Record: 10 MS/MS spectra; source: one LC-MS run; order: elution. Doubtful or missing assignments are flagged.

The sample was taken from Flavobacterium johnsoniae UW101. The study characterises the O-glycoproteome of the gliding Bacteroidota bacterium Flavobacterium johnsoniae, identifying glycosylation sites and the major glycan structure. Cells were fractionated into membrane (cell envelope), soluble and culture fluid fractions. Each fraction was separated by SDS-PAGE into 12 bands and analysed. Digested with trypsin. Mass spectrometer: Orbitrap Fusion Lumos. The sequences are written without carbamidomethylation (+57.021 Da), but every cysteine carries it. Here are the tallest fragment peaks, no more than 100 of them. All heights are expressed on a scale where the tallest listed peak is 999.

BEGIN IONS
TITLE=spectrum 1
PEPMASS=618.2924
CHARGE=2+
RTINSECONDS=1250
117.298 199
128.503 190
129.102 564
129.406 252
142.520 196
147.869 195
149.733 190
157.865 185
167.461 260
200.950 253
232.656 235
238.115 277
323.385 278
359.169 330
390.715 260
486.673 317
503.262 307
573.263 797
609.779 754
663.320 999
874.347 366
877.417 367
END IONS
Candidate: RSDVDWSQSR
Posterior probability: 0.60
Could also be: none of these, probability 0.40
Fragment ions: 663.320 y5; 573.263 b5; 609.779 parent-NH3++; 877.417 y7; 359.169 b3

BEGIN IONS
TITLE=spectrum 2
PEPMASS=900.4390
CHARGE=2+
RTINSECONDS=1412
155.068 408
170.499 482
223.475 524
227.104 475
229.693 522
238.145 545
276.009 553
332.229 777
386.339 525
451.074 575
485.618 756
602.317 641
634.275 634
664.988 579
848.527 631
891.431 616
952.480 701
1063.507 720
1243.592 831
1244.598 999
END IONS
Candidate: KNWQYQASFAEDGKK
Posterior probability: 0.60
Could also be: none of these, probability 0.40
Fragment ions: 1244.598 y11 isotope; 1243.592 y11; 332.229 y3; 1063.507 y10-NH3; 952.480 y9; 891.431 parent-H2O++

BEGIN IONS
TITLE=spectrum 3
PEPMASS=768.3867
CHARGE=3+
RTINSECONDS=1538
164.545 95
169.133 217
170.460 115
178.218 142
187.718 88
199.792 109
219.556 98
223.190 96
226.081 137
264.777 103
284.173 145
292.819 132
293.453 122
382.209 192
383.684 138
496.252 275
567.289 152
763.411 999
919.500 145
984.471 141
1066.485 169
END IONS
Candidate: ENSPEKVDTTPVSGVPVAPDHK
Posterior probability: 0.60
Could also be: none of these, probability 0.40
Fragment ions: 763.411 y7; 496.252 y4; 382.209 y7++; 567.289 y5; 284.173 y2; 919.500 y9; 226.081 b2-H2O

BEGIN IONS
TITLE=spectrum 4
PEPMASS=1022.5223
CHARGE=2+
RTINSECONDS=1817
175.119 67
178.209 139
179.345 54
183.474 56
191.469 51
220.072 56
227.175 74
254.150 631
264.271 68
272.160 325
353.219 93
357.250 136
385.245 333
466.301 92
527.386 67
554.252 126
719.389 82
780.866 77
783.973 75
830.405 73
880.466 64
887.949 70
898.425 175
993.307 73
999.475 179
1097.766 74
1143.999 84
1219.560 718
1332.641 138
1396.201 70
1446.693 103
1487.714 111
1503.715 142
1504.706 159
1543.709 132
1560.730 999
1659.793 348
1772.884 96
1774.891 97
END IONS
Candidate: GTILVGGNIGYTSEKSEYR
Posterior probability: 0.99
Fragment ions: 1560.730 y14; 1219.560 y10; 254.150 b3-H2O; 1659.793 y15; 385.245 b4; 272.160 b3; 999.475 y8; 898.425 y7; 1504.706 y13 isotope; 1503.715 y13; 1332.641 y11; 357.250 a4; 1543.709 y14-NH3; 554.252 y4; 1446.693 y12; 1772.884 y16; 466.301 b5-H2O; 780.866 y14++; 227.175 internal-IL; 830.405 y15++; 175.119 y1

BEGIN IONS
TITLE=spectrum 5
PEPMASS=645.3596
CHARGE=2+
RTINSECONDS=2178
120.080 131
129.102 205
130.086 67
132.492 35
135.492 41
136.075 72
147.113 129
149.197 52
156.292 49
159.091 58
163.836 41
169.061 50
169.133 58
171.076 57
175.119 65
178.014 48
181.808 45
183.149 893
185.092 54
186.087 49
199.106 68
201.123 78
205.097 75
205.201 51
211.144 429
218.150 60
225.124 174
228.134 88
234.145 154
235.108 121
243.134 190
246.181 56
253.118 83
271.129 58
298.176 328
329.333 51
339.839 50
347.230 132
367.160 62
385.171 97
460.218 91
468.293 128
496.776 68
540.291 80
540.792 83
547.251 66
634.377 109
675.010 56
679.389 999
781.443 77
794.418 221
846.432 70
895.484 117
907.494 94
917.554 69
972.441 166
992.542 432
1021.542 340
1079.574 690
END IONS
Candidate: PISPNFTSVLSK
Posterior probability: 0.99
Fragment ions: 183.149 a2; 1079.574 y10; 992.542 y9; 211.144 b2; 298.176 b3; 129.102 y1-H2O; 234.145 y2; 347.230 y3; 120.080 imm(F); 147.113 y1; 895.484 y8; 634.377 y6; 460.218 internal-PNFT; 540.792 y10++ isotope; 540.291 y10++; 201.123 internal-IS; 781.443 y7; 496.776 y9++; 130.086 y1-NH3; 547.251 internal-PNFTS; 185.092 internal-SP

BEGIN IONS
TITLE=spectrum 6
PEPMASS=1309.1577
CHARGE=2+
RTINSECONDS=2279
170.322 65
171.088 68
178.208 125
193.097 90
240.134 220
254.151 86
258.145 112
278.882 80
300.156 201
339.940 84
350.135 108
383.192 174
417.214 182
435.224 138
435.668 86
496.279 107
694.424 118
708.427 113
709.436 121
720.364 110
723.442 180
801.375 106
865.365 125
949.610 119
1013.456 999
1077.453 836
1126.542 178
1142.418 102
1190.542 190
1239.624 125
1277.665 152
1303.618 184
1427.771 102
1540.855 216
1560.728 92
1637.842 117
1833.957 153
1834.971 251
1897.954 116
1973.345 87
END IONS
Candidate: EIGYEKPVGELVLLPDM[Oxidation]EQQGEK
Posterior probability: 0.90
Fragment ions: 1013.456 y9-CH4SO; 1077.453 y9; 1834.971 y17-CH4SO isotope; 1540.855 b14; 300.156 b3; 1190.542 y10; 1303.618 y11; 1126.542 y10-CH4SO; 383.192 internal-PVGE; 1833.957 y17-CH4SO; 865.365 y7; 1239.624 y11-CH4SO; 1637.842 y15-CH4SO; 1897.954 y17; 258.145 y2-H2O; 720.364 b6; 350.135 internal-GYE; 496.279 internal-PVGEL; 801.375 y7-CH4SO; 1427.771 b13; 254.151 internal-PVG

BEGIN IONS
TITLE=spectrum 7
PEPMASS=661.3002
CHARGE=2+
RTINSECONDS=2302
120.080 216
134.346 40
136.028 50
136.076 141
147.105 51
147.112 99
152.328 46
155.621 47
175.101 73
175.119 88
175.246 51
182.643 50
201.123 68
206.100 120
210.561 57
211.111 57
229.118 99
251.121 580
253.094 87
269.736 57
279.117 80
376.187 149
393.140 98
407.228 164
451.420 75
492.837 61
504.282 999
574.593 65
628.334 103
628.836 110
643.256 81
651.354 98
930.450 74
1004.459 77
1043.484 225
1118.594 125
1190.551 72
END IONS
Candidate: MFNDYFPPYK
Posterior probability: 0.99
Fragment ions: 504.282 y4; 251.121 a2; 1043.484 y8; 120.080 imm(F); 407.228 y3; 136.076 imm(Y); 147.112 y1; 393.140 internal-NDY; 651.354 y5; 279.117 b2; 1190.551 y9

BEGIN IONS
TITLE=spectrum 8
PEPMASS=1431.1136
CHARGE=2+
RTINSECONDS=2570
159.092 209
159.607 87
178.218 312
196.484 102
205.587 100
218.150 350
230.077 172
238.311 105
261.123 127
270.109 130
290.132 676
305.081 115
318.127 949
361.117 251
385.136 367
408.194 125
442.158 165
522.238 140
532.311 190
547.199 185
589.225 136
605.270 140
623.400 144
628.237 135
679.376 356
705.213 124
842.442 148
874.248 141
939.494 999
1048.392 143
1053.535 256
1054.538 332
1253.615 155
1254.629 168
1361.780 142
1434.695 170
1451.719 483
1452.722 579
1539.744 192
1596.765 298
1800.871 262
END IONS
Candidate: MWMNDPDGDGFGSPTAENPYFNTVAK
Posterior probability: 0.90
Fragment ions: 939.494 y8; 318.127 b2; 290.132 a2; 1452.722 y13 isotope; 1451.719 y13; 385.136 internal-DPDG; 679.376 y6; 218.150 y2; 1054.538 y9 isotope; 1053.535 y9; 361.117 internal-MND; 159.092 imm(W); 532.311 y5; 547.199 internal-WMND; 230.077 internal-ND; 1434.695 y13-NH3; 1254.629 y11 isotope; 442.158 internal-NDPD; 1253.615 y11; 842.442 y7; 522.238 internal-NPYF; 589.225 internal-PDGDGF; 270.109 internal-PDG; 261.123 internal-PY; 408.194 internal-PYF

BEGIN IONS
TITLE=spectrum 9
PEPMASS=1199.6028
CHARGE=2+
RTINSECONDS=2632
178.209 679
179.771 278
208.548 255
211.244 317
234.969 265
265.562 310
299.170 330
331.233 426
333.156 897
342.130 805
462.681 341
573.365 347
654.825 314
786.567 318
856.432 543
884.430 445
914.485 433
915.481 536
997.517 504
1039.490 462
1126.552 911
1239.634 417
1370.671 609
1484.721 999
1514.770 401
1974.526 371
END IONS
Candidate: FNALSVDHLEIMNPEDIEALK
Posterior probability: 0.90
Fragment ions: 1484.721 b13; 1126.552 b10; 333.156 b3; 342.130 internal-PED; 1370.671 b12; 856.432 a8; 997.517 b9; 884.430 b8; 914.485 y8; 331.233 y3; 1239.634 b11; 1514.770 y13; 573.365 y5; 299.170 internal-NAL

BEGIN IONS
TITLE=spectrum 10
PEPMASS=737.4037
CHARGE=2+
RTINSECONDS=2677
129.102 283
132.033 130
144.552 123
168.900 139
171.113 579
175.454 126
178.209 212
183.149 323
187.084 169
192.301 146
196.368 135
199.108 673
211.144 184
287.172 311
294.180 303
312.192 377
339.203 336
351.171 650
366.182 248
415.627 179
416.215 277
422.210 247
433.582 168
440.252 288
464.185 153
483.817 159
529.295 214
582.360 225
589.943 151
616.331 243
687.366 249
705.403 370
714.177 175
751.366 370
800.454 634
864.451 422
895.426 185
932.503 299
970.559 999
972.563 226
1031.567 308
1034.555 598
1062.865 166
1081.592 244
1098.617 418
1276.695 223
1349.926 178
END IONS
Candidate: TPLQGIIASLEGM[Oxidation]K
Posterior probability: 0.90
Fragment ions: 970.559 y10-CH4SO; 199.108 b2; 351.171 y3; 800.454 y8-CH4SO; 1034.555 y10; 171.113 a2; 864.451 y8; 1098.617 y11-CH4SO; 312.192 b3; 705.403 parent-CH4SO++; 751.366 y7; 339.203 internal-PLQ; 287.172 y3-CH4SO; 294.180 b3-H2O; 440.252 b4; 129.102 y1-H2O; 416.215 y4-CH4SO; 687.366 y7-CH4SO; 616.331 y6-CH4SO; 529.295 y5-CH4SO